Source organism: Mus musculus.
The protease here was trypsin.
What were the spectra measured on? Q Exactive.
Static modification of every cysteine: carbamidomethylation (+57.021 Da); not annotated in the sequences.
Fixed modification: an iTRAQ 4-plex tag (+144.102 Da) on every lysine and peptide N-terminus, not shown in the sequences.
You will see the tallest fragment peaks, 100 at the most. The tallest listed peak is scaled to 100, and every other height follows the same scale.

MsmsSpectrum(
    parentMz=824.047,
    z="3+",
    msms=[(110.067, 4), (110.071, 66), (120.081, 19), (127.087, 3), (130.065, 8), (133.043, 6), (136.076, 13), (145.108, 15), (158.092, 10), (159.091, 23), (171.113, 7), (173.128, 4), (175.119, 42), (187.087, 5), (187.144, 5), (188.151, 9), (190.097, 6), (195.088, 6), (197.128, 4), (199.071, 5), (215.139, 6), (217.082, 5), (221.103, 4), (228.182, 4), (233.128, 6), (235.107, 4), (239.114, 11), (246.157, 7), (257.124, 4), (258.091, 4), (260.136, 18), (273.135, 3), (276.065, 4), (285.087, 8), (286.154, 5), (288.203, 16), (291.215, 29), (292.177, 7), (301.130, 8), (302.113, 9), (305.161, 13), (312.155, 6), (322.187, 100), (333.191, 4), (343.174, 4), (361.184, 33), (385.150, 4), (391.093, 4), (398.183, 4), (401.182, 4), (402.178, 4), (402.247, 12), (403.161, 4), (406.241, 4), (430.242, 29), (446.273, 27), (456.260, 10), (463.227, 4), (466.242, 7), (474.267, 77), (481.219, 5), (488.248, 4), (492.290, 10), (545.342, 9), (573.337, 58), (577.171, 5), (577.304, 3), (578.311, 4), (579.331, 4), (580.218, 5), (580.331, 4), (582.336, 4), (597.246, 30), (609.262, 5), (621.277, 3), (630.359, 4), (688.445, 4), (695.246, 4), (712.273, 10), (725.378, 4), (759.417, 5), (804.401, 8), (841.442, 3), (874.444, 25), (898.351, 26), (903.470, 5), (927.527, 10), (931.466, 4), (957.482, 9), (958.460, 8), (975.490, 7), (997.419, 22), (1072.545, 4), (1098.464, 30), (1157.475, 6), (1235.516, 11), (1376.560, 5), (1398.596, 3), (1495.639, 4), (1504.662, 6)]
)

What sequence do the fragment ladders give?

The precursor m/z of 824.047 at charge 3+ translates to a neutral mass of 2469.119 Da.

y ladder as read from the C-terminus, with water plus a proton (19.018) as the base:
y1 175.119: +156.101 = R
y2 322.187: +147.068 = F
y4 597.246: +275.059 = possibly C(+57.02) + D
y5 712.273: +115.027 = D
y6 898.351: +186.078 = W
y7 997.419: +99.068 = V
y8 1098.464: +101.045 = T
y9 1235.516: +137.052 = H
y10 1398.596: +163.080 = Y
y11 1495.639: +97.043 = P
Last y ion to whole peptide (MH+): 974.49 = a gap (residues unknown)

b series, N-terminal end first, starting from the mass of a proton (1.007):
b1 260.136: +259.129 = D with the terminal +144.10
b2 361.184: +101.048 = T
b3 474.267: +113.083 = L/I
b4 573.337: +99.070 = V
b5 759.417: +186.080 = W
b6 874.444: +115.027 = D
b7 975.490: +101.046 = T
b8 1072.545: +97.055 = P

From these steps alone: DTLVWDTPYHTVWD[gap 275.059]FR. L stands for leucine or isoleucine, which have the same mass.

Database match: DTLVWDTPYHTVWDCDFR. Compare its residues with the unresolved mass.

275.059 = C(cam)D (calculated 275.058)
The peptide's calculated mass is 2469.118 Da.

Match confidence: near certain, 99%
Assigned peaks:
- 175.119: y1
- 322.187: y2
- 597.246: y4
- 712.273: y5
- 898.351: y6
- 997.419: y7
- 1098.464: y8
- 1235.516: y9
- 1398.596: y10
- 1495.639: y11
- 260.136: b1
- 361.184: b2
- 474.267: b3
- 573.337: b4
- 759.417: b5
- 874.444: b6
- 975.490: b7
- 1072.545: b8
- 158.092: y1-NH3
- 305.161: y2-NH3
- 580.218: y4-NH3
- 695.246: y5-NH3
- 609.262: y9-H2O^2
- 343.174: b2-H2O
- 456.260: b3-H2O
- 957.482: b7-H2O
- 333.191: a2
- 446.273: a3
- 545.342: a4
- 187.144: internal TL-CO
- 197.128: internal TL-H2O
- 199.071: internal DT-H2O
- 215.139: internal TL
- 217.082: internal DT
- 221.103: internal HT-H2O
- 239.114: internal HT
- 273.135: internal YH-CO
- 276.065: internal DC
- 286.154: internal VW
- 301.130: internal YH
- 302.113: internal WD
- 385.150: internal WDT-H2O
- 391.093: internal DCD
- 398.183: internal PYH
- 401.182: internal VWD
- 402.178: internal YHT
- 403.161: internal WDT
- 577.171: internal WDCD
- 110.071: immonium H
- 120.081: immonium F
- 133.043: immonium C(cam)
- 136.076: immonium Y
- 159.091: immonium W
- 145.108: cleaved tag